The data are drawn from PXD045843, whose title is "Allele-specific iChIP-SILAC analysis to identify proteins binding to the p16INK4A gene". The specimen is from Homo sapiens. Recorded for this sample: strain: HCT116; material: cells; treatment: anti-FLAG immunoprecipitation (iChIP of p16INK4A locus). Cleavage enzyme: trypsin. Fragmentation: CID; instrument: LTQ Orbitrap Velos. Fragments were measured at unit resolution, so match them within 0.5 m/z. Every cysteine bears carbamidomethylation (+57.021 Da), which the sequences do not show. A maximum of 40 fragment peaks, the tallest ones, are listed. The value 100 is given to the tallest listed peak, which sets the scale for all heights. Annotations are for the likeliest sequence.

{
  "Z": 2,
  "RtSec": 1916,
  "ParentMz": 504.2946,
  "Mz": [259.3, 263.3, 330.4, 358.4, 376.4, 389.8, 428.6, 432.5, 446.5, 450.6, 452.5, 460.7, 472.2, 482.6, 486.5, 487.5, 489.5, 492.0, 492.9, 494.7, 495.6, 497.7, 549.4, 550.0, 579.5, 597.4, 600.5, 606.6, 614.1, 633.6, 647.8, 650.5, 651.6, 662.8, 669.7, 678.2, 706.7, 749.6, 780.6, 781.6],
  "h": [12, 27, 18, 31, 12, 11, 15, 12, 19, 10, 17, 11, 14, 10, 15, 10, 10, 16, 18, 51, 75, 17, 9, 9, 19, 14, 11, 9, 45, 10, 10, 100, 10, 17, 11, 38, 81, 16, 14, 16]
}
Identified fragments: {"b(3)": 259.3, "a(4)": 330.4, "b(4)": 358.4, "y(4)-18 or y(8)^2": 432.5, "y(4)": 450.6, "parent-18^2": 495.6, "y(5)": 579.5, "y(6)-17": 633.6, "y(6)": 650.5, "y(6) 13C": 651.6, "y(7)": 749.6}
Peptide matches:
1) SGNVAELALK(+6.02)	secure, 99%
Elemental formula: C37[13C]6H76N12O15
Calculated mass: 1006.5754 Da
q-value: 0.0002
Protein: Nuclear autoantigenic sperm protein (NASP, P49321)
Position in protein: 662-671
Precursor neutral mass: 1006.575 Da
Stretches of unproven order: S1-N3, L7-K10